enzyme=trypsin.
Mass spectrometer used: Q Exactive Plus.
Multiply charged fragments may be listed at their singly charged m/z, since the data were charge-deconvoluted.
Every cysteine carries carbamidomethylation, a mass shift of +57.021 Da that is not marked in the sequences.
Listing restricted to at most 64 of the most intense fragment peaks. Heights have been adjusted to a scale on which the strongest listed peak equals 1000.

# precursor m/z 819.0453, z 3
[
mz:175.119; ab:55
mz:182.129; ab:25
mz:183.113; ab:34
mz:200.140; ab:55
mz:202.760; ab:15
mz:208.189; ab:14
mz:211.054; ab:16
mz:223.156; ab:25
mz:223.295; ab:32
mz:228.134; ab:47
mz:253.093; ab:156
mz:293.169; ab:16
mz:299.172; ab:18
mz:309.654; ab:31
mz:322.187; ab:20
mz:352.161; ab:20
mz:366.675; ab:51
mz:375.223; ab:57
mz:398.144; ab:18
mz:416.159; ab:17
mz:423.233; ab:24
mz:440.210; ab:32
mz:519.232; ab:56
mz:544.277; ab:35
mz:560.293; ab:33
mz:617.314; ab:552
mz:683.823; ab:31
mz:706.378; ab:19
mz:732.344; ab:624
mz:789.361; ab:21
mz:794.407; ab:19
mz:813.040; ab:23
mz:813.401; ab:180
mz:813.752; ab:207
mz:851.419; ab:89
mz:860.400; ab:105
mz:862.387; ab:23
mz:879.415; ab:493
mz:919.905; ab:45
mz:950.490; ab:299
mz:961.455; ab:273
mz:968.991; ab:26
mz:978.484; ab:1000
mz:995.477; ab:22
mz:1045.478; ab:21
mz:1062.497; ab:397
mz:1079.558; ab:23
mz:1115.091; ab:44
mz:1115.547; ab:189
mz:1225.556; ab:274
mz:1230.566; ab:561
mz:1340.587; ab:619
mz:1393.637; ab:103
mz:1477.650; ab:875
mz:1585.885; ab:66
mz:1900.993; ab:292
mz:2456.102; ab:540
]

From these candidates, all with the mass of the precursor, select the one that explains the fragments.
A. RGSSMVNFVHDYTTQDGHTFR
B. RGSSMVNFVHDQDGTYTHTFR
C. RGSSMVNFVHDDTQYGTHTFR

Answer: A
Totals of matched b and y ions: 23 for A, 17 for B and 17 for C.

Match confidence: firm, 99%
Fragment matches:
175.119: y1
322.187: y2
423.233: y3
560.293: y4
617.314: y5
860.400: y7
961.455: y8
1062.497: y9
1225.556: y10
1340.587: y11
1477.650: y12
519.232: b5
309.654: b6 2+
732.344: b7
366.675: b7 2+
879.415: b8
440.210: b8 2+
978.484: b9
1115.547: b10
1230.566: b11
1393.637: b12
862.387: b15 2+
919.905: b16 2+
1045.478: y9-NH3
789.361: b14-H2O 2+
851.419: a8
950.490: a9
813.040: parent-H2O 3+
253.093: internal-HD
352.161: internal-VHD
416.159: internal-HDY